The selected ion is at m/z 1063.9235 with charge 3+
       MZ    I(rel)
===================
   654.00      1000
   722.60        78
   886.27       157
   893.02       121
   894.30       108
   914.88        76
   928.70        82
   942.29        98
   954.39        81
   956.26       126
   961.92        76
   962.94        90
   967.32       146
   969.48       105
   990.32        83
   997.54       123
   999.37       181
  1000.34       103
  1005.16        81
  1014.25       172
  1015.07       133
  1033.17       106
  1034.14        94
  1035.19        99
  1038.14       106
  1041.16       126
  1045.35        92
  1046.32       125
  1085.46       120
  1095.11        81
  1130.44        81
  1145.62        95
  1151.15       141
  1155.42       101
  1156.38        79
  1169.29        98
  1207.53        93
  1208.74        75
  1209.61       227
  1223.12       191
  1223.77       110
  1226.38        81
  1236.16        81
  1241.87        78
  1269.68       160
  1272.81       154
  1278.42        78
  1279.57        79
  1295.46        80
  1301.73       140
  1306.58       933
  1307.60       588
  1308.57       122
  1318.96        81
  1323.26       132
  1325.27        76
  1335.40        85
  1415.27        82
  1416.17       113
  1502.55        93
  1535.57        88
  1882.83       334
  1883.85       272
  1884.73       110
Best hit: GKVVAVIGAVVDVQFDGDLPPILNALEVANR picked at isotope +1 (85%)
Formula: C144H238N38O43 | Share of listed intensity explained: 47% | Bonds covered: 9 of 30 | Protein match: ATP synthase subunit beta (BEMITA_LOCUS2140, A0A9P0A2J4) | Location: 53-83 | Taxon: Bemisia tabaci
Peaks accounted for: y12²⁺ = 654.00, y8 = 886.27, b10 = 894.30, b19²⁺ = 942.29, b20²⁺ = 990.32, y9 = 999.37, y9 13C = 1000.34, y19²⁺ = 1041.16, b13 = 1207.53, y11 = 1209.61, y12 = 1306.58, y12 13C = 1307.60, b28²⁺ = 1415.27, y29²⁺ = 1502.55, b19 = 1882.83, b19 13C = 1883.85

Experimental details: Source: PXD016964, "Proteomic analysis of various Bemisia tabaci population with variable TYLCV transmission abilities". Organism(s): Bemisia tabaci. Sample details: material: whole adult insects; medium: cotton seedlings. The peptides come from proteins digested with trypsin. Acquisition instrument: LTQ Orbitrap Velos. Expect fragment mass errors of up to 0.5 m/z.